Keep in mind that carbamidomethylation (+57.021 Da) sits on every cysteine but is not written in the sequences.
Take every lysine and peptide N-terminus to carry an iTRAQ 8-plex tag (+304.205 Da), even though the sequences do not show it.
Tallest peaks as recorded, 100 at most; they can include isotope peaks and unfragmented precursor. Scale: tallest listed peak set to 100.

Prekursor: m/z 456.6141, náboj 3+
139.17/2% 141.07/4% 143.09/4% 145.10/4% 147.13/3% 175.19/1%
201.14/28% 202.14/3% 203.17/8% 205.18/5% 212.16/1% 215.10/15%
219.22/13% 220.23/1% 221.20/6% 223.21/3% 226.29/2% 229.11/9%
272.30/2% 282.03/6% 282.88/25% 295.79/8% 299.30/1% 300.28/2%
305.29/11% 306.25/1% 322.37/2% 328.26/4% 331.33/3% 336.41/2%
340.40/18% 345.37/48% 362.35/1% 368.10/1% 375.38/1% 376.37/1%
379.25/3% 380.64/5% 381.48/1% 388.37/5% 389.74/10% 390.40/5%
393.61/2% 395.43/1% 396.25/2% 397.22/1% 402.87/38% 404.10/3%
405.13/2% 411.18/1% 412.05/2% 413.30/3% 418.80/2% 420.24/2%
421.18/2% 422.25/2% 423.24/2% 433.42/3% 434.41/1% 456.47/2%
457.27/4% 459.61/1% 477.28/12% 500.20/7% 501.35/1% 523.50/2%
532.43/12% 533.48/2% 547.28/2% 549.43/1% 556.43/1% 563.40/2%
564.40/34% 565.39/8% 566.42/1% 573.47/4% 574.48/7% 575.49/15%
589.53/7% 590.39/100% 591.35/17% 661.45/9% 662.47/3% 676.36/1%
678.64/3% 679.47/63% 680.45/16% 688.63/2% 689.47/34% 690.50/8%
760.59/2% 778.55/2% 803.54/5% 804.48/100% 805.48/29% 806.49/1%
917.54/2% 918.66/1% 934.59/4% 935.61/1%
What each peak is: 564.40 y2 | 282.88 y2 2+ | 679.47 y3 | 340.40 y3 2+ | 389.74 y4 2+ | 477.28 b2 | 590.39 b3 | 689.47 b4 | 345.37 b4 2+ | 804.48 b5 | 402.87 b5 2+ | 917.54 b6 | 433.42 y1-H2O | 661.45 y3-H2O | 565.39 y2 13C | 591.35 b3 13C | 680.45 y3 13C | 690.50 b4 13C | 805.48 b5 13C | 918.66 b6 13C
Matches:
1. GDIVDIK 98%
PTMs: only the fixed ones; Elemental formula: C47[13C]14H106N14[15N]2O18; Calculated monoisotopic mass: 1366.8281 Da; Error: -5.6 ppm; Share of listed intensity explained: 66%; Bond coverage: 5 of 6; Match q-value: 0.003; Order taken from the database: G1-D2

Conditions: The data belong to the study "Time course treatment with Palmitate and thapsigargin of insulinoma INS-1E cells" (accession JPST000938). The sample comes from Rattus rattus. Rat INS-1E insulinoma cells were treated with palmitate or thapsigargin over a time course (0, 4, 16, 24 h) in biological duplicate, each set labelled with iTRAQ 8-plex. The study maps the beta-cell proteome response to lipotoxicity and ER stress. The digesting enzyme was trypsin. The instrument in this experiment was LTQ Orbitrap Velos; ions were fragmented by CID. MS2 resolution: low (0.5 m/z tolerance).